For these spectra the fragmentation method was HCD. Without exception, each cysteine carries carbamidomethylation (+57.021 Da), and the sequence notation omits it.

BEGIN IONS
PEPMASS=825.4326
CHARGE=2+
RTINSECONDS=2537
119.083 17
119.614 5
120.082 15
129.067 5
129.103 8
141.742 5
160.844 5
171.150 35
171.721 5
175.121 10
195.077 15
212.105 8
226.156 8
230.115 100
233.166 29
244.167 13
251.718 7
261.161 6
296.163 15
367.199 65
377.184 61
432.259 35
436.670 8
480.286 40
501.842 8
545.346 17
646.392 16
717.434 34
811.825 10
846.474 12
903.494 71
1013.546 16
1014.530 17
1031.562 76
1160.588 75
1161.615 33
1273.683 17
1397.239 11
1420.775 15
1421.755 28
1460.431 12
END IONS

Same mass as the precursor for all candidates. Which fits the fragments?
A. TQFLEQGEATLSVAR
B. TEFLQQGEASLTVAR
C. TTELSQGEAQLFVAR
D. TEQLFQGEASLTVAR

Answer: A

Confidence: 0.99
Fragment matches: 230.115: b2, 1031.562: y10, 1160.588: y11, 903.494: y9, 377.184: b3, 432.259: y4, 717.434: y7, 233.166: internal FL-CO, 545.346: y5, 1014.530: y10-NH3, 1273.683: y12, 646.392: y6, 1013.546: y10-H2O, 120.082: immonium F, 846.474: y8, 175.121: y1, 212.105: b2-H2O, 261.161: internal FL